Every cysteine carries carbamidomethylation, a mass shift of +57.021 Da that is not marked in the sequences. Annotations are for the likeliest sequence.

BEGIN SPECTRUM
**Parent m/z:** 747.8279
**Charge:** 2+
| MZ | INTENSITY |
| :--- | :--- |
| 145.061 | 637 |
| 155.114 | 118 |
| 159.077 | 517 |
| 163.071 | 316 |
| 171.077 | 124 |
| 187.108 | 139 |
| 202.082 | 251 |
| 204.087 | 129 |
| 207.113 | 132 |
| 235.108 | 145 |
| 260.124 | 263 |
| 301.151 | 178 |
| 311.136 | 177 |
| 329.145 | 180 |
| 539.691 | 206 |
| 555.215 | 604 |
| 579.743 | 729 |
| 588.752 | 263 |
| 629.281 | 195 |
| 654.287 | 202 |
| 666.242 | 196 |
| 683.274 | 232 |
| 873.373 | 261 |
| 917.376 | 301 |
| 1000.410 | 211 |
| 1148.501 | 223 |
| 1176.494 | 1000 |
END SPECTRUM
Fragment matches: 163.071 = y2; 873.373 = y10; 1148.501 = y12; 159.077 = b2; 260.124 = b3; 1176.494 = b12; 588.752 = b12²⁺; 145.061 = y2-H2O; 202.082 = y3-H2O; 301.151 = y4-H2O; 329.145 = b4-H2O; 579.743 = b12-H2O²⁺; 629.281 = b13-H2O²⁺; 207.113 = int. SF-CO; 235.108 = int. SF
First choice: TGTSFQGSHASDVGSG [good, 90%]
Modified residues: none
Chemical formula: C60H91N19O26
Theoretical neutral mass: 1493.6383 Da
Error: +2.0 ppm
Cleavages seen: 6 of 15
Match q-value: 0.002
From protein: Myelin expression factor 2 (Myef2, Q8C854)
Stretches of unproven order: T1-G2, F5-Q6, G7-D12, V13-G14, S15-G16

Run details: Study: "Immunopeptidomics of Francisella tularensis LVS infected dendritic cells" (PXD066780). Prep note: protease digestion skipped. Spectra were acquired on Q Exactive.